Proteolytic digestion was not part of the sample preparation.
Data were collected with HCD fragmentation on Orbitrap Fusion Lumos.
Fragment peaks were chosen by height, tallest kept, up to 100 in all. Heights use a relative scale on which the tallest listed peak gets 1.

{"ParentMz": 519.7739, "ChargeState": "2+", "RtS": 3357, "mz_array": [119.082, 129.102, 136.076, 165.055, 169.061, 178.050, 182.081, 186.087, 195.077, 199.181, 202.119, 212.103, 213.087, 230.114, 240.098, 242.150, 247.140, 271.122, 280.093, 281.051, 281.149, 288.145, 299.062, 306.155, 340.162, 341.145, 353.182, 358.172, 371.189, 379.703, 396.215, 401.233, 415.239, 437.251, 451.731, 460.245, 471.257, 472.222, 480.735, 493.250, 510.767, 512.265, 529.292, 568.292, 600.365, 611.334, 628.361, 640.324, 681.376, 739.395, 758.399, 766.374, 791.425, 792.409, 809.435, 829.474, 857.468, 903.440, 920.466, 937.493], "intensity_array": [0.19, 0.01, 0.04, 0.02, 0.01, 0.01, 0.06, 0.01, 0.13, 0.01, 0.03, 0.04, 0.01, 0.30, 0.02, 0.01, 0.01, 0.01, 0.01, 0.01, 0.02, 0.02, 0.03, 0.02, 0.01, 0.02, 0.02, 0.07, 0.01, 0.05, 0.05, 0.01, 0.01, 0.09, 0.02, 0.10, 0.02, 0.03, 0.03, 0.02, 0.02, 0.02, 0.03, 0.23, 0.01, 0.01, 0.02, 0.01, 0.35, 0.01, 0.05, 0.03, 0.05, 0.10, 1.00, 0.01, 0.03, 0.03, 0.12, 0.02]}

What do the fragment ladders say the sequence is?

At charge 2+, a precursor m/z of 519.7739 gives a neutral mass of 1037.533 Da.

y series, read from the C-terminus, starting from water plus a proton (19.018):
y1 182.081: +163.063 = Y
y2 281.149: +99.068 = V
y3 437.251: +156.102 = R
y4 568.292: +131.041 = M
y5 681.376: +113.084 = L/I
y6 809.435: +128.059 = Q
y7 937.493: +128.058 = Q
From: last y ion; to: whole peptide (MH+); difference: 101.05 = T

With a proton (1.007) as the starting point, the b ladder from the N-terminus reads:
b2 230.114: +229.107 = a gap, perhaps Q + T
b3 358.172: +128.058 = Q
b4 471.257: +113.085 = L/I
b6 758.399: +287.142 = a gap, perhaps M + R, or T + W
b7 857.468: +99.069 = V
The gap from the last b ion to the whole peptide (MH+, less water) is 163.06, which corresponds to Y

The peptide that matches is TQQLMRVY, with a calculated mass of 1037.533 Da. The masses do not tell L from I, so that choice is not read from the ladders.

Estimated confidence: high, 99%
What each peak is: y1 at 182.081, y2 at 281.149, y3 at 437.251, y4 at 568.292, y5 at 681.376, y6 at 809.435, y7 at 937.493, b2 at 230.114, b3 at 358.172, b4 at 471.257, b6 at 758.399, b6++ at 379.703, b7 at 857.468, y6-NH3 at 792.409, y7-NH3 at 920.466, b2-H2O at 212.103, b2-NH3 at 213.087, b3-H2O at 340.162, b3-NH3 at 341.145, b6-NH3++ at 371.189, a2 at 202.119, a7 at 829.474, prec-H2O++ at 510.767, int. QL at 242.150, int. LMR at 401.233, int. QLMR at 529.292, imm Y at 136.076